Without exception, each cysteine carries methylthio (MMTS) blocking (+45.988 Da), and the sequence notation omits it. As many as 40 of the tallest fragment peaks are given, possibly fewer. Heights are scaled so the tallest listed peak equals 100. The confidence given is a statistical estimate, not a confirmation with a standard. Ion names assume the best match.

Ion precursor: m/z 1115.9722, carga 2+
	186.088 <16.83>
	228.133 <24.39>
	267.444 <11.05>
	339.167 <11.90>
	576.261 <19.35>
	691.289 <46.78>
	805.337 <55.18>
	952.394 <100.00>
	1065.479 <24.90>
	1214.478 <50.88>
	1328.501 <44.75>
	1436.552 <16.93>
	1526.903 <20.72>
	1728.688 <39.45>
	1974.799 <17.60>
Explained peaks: {"576.261": "y5", "691.289": "y6 +D", "805.337": "y7 +N", "952.394": "y8 +F", "1065.479": "y9 +I", "1214.478": "y10 +C", "1328.501": "y11 +N", "1728.688": "y15", "228.133": "b2 +IN", "339.167": "b4-NH3", "186.088": "int NA"}
Candidates, best first:
1. INAGFGDDLNCIFNDDNAEK, probability 0.90
Modifications: only the fixed ones | Precursor mass error: -0.4 ppm | Bonds covered: 9 of 19 | Protein: DNA-directed RNA polymerase II subunit RPB1 (POLR2A, P24928) | Protein positions: 1235-1254 | Protein's organism: Homo sapiens | Residues the ladder does not order: I1-N2, A3-F5, G6-L9, D16-K20

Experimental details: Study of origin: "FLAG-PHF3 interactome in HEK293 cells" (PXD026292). The specimen is from Homo sapiens. The sample: strain: HEK293T; material: cells (anti-FLAG immunoprecipitate); time: 48 h after transfection; extract: glycine eluate, trypsin digest. Proteins were digested with trypsin. The instrument was Q Exactive, and the fragmentation method was HCD.